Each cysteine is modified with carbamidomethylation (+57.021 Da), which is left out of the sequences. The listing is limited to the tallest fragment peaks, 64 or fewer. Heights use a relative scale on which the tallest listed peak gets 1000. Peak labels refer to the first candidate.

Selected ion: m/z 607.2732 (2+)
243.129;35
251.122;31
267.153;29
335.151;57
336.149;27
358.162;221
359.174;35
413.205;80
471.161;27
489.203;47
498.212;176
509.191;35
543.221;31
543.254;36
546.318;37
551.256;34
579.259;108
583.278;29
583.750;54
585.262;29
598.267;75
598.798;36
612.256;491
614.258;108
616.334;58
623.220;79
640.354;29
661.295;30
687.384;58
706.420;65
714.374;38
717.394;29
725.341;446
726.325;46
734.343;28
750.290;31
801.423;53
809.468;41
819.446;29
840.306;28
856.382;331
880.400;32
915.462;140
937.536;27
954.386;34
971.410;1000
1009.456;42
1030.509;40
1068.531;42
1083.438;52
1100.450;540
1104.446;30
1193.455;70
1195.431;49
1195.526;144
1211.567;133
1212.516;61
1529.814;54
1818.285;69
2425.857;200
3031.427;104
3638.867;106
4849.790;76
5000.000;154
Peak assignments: 335.151 (y2), 498.212 (y3), 612.256 (y4), 725.341 (y5), 856.382 (y6), 971.410 (y7), 1100.450 (y8), 358.162 (b3), 489.203 (b4), 954.386 (y7-17), 598.267 (p-18^2), 359.174 (int(MIN))
First choice: IEDMINYCR 99%
Mods: only the fixed ones
Molecular formula: C50H80N14O17S2
Mass error: +4.2 ppm
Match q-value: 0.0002
Observed mass: 1212.532 Da
Order not shown by the fragments: C8-R9

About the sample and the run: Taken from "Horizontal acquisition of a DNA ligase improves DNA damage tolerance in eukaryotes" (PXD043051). The sample is from Adineta vaga. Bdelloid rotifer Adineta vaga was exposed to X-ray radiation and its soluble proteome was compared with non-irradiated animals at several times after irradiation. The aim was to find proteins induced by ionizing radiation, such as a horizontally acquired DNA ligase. Sample conditions: material: whole animal soluble protein extract. Cleavage enzyme: trypsin. What were the spectra measured on? timsTOF Pro.